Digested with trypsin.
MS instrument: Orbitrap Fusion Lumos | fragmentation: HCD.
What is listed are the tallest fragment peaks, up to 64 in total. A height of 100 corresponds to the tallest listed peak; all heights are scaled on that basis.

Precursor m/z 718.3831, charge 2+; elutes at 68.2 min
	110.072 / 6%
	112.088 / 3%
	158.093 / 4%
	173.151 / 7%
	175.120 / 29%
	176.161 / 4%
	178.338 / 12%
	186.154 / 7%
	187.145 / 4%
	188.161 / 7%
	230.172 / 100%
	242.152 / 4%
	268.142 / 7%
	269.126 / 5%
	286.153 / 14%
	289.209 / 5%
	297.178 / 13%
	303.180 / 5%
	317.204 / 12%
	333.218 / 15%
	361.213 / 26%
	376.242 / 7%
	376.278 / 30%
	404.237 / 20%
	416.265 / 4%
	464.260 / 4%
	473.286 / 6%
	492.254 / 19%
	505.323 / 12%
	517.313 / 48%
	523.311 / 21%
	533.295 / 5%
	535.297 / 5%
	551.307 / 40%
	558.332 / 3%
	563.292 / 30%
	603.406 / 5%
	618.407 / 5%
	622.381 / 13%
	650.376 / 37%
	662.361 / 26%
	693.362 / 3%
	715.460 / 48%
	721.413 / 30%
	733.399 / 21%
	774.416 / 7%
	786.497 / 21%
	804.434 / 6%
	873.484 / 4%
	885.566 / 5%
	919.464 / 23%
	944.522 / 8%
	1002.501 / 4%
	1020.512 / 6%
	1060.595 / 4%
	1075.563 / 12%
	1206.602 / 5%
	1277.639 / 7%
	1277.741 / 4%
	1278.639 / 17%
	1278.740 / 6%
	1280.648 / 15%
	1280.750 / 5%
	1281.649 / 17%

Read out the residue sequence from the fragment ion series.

The 2+ precursor at m/z 718.3831 corresponds to a neutral mass of 1434.752 Da.

y series from the C-terminal end, starting value H2O + H+ (19.018):
y1 175.120: +156.102 = R
y2 303.180: +128.060 = Q
y3 416.265: +113.085 = L/I
y4 517.313: +101.048 = T
y ion 774.416: +257.103 = a gap that fits A + W, or C(+57.02) + P, or E + Q (order open)
y ion 873.484: +99.068 = V
y ion 944.522: +71.038 = A
y ion 1075.563: +131.041 = M
Subtract the last y ion from the whole peptide (MH+): 360.20 = M with the terminal +229.16

b series | from N-terminus | start H+ (1.007):
b1 361.213: +360.206 = M with the terminal +229.16
b2 492.254: +131.041 = M
b3 563.292: +71.038 = A
b4 662.361: +99.069 = V
b5 733.399: +71.038 = A
b6 804.434: +71.035 = A
b7 919.464: +115.030 = D
b8 1020.512: +101.048 = T
Last b ion to whole peptide (MH+, less water): 397.24 = an open gap

It matches [+229.1629]-MMAVAADTLQR, which is 1434.753 Da by calculation. The masses do not tell L from I, so that choice is not read from the ladders.

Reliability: 99%
Peak annotations: whole tag = 230.172 | y4 = 517.313 | b3 = 563.292 | y1 = 175.120 | b1 = 361.213 | b4 = 662.361 | b7 = 919.464 | b5 = 733.399 | b2 = 492.254 | a1 = 333.218 | y2-NH3 = 286.153 | y10 = 1075.563 | y9 = 944.522 | y7 = 774.416 | b6 = 804.434 | b8 = 1020.512 | a3 = 535.297 | y2 = 303.180 | y1-NH3 = 158.093 | int. AVA = 242.152 | y8 = 873.484 | b8-H2O = 1002.501 | a2 = 464.260 | y3 = 416.265 | Imm-R-NH3 = 112.088
Another precursor seems to contribute: [+229.1629]-SSFVAPLEK[+229.1629] [z=2] - y1 = 376.278 | b2 = 404.237 | y2 = 505.323 | b3 = 551.307 | y3 = 618.407 | b4 = 650.376 | y4 = 715.460 | b5 = 721.413 | y5 = 786.497 | y6 = 885.566 | b8 = 1060.595